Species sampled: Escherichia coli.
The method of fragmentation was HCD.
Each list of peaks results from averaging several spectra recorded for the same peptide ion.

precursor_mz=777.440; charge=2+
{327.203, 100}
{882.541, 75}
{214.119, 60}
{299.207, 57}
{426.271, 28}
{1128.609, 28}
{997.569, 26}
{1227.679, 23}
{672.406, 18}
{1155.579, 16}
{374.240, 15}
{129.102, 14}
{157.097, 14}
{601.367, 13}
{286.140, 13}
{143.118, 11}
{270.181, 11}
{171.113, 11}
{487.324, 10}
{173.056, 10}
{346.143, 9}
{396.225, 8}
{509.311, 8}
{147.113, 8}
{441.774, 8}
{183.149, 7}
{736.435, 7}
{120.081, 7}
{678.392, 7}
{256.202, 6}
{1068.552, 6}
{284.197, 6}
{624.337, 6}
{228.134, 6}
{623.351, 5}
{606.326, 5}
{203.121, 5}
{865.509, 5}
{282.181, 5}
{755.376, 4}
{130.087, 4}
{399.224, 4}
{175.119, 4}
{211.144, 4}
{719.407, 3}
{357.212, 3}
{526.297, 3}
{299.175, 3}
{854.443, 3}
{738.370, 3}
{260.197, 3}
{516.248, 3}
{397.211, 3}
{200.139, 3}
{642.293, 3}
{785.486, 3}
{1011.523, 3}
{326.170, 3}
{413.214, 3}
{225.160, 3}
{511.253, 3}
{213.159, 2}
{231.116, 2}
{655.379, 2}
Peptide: (carb)-LGIVMDPIANINIK - confident
Modifications: carbamylation on the N-terminus; Protein's organism: Escherichia coli; Order not fixed by the main ion series: none
Peak identities:
{327.203, 100} <b3+>
{882.541, 75} <y8+>
{214.119, 60} <b2+>
{299.207, 57} <a3+>
{426.271, 28} <b4+>
{1128.609, 28} <y10+>
{997.569, 26} <y9+>
{1227.679, 23} <y11+>
{672.406, 18} <y6+>
{1155.579, 16} <n/a>
{374.240, 15} <y3+>
{129.102, 14} <a1+>
{157.097, 14} <b1+>
{601.367, 13} <y5+>
{286.140, 13} <n/a>
{143.118, 11} <GI-CO internal>
{270.181, 11} <GIV internal>
{171.113, 11} <GI internal>
{487.324, 10} <y4+>
{173.056, 10} <n/a>
{346.143, 9} <VMD internal>
{396.225, 8} <PIAN internal>
{509.311, 8} <PIANI internal>
{147.113, 8} <y1+>
{441.774, 8} <y8++>
{183.149, 7} <PI-CO internal>
{736.435, 7} <n/a>
{120.081, 7} <n/a>
{678.392, 7} <n/a>
{256.202, 6} <n/a>
{1068.552, 6} <n/a>
{284.197, 6} <n/a>
{624.337, 6} <n/a>
{228.134, 6} <NI internal>
{623.351, 5} <PIANIN internal>
{606.326, 5} <n/a>
{203.121, 5} <VM-CO internal>
{865.509, 5} <y8-NH3+>
{282.181, 5} <PIA internal>
{755.376, 4} <n/a>
{130.087, 4} <y1-NH3+>
{399.224, 4} <n/a>
{175.119, 4} <n/a>
{211.144, 4} <PI internal>
{719.407, 3} <n/a>
{357.212, 3} <y3-NH3+>
{526.297, 3} <n/a>
{299.175, 3} <IAN internal>
{854.443, 3} <n/a>
{738.370, 3} <n/a>
{260.197, 3} <y2+>
{516.248, 3} <n/a>
{397.211, 3} <DPIA internal>
{200.139, 3} <NI-CO internal>
{642.293, 3} <n/a>
{785.486, 3} <y7+>
{1011.523, 3} <n/a>
{326.170, 3} <DPI internal>
{413.214, 3} <ANIN internal>
{225.160, 3} <n/a>
{511.253, 3} <n/a>
{213.159, 2} <IV internal>
{231.116, 2} <VM internal>
{655.379, 2} <y6-NH3+>